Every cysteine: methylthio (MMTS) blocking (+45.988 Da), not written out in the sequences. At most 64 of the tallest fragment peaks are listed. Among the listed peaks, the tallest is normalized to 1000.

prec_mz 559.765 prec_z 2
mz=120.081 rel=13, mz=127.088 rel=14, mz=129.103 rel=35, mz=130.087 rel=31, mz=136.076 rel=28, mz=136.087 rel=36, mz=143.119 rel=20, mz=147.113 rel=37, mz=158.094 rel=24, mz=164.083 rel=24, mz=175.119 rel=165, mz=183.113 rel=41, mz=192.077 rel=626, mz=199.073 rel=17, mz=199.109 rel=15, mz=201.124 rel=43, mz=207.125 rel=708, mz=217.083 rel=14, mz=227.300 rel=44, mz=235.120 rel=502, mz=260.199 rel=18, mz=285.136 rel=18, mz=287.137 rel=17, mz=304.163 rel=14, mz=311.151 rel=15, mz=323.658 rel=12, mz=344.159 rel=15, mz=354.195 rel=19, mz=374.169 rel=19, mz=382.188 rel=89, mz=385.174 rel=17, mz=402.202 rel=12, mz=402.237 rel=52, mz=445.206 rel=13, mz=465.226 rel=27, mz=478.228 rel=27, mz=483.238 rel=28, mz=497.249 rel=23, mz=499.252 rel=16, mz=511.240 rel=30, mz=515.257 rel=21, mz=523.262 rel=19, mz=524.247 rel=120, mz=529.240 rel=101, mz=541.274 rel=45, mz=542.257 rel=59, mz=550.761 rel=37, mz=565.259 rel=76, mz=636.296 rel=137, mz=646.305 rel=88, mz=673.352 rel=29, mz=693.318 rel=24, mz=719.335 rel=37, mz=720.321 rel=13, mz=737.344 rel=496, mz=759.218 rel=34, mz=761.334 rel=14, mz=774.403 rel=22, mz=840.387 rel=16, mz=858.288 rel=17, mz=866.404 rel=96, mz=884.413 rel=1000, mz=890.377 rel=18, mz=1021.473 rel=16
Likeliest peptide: [Delta:H(2)C(2)]-AHFTASSSER
Probability correct: 0.90
Mods: an acetaldehyde adduct on the N-terminus
Calculated monoisotopic mass: 1117.5152 Da
Bonds covered: 8 of 9
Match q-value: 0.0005
Species: Arabidopsis thaliana
Precursor neutral mass: 1117.515 Da
Peak annotations:
175.119,y1
304.163,y2
478.228,y4
565.259,y5
636.296,y6
737.344,y7
884.413,y8
1021.473,y9
511.240,y9^2
235.120,b2
382.188,b3
483.238,b4
158.094,y1-NH3
287.137,y2-NH3
374.169,y3-NH3
719.335,y7-H2O
720.321,y7-NH3
866.404,y8-H2O
465.226,b4-H2O
207.125,a2
354.195,a3
550.761,prec-H2O^2
199.073,internal SE-H2O
217.083,internal SE
285.136,internal HF
120.081,Imm-F

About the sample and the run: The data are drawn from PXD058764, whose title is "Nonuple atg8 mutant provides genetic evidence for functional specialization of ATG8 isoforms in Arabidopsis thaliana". The origin of the sample is Arabidopsis thaliana. Sample conditions: strain: Col-0; material: seedlings, 7-day-old; extract: streptavidin pull-down of biotinylated proteins, on-bead trypsin digest. Proteins were cut into peptides with trypsin. Mass spectrometer Orbitrap Exploris 480, fragmentation HCD.